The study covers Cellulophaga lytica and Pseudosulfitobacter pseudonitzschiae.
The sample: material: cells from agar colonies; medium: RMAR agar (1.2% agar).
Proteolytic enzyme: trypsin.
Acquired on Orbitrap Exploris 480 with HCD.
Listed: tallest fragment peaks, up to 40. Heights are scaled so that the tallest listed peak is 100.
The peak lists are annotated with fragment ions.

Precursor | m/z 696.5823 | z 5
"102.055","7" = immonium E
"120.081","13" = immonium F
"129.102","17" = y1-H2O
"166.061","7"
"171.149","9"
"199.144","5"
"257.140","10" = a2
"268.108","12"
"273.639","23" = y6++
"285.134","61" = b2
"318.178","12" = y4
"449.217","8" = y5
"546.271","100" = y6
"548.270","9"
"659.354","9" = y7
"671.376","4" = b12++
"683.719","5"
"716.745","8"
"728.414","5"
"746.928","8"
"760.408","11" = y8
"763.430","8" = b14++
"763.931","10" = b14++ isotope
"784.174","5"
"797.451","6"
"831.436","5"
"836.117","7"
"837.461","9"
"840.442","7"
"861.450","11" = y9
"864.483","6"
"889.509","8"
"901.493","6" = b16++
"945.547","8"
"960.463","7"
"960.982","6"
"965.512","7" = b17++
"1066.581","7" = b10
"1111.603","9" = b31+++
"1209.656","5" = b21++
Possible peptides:
1. FHPSVNASILKFLAFEQVFKNSLTTLPMGGGK (prob. 0.90)
Modifications: none
Elemental formula: C162H252N40O43S
Intensity explained: 71%
Cleavages seen: 14 of 31
Protein: Glutamate dehydrogenase (Celly_1066, F0REU0)
Location: 95-126
Taxon: Cellulophaga lytica